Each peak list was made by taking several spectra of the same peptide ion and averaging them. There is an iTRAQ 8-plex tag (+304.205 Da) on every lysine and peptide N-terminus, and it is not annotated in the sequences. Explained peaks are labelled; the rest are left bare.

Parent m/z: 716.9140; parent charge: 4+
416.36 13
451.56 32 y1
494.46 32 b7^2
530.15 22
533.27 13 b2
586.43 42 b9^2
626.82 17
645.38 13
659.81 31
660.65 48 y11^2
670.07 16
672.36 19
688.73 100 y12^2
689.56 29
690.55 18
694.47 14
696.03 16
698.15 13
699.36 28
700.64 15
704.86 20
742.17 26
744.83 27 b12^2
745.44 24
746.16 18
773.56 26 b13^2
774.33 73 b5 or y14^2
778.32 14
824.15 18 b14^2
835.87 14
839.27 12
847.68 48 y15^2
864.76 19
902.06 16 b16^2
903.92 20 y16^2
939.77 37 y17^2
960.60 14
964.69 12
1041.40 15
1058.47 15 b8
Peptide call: VEPGSNVAIFGLGTVGLAVAEGAK - probable
Modifications: only the fixed ones
Calculated mass: 2863.6269 Da
Share of listed intensity explained: 55%
Species: Arabidopsis thaliana
Order not fixed by the main ion series: V1-E2, P3-V7, F10-L12, V15-G16, L17-A23

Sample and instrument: Sample origin: Arabidopsis thaliana. Fragmentation | CID. Expect fragment mass errors of up to 0.5 m/z.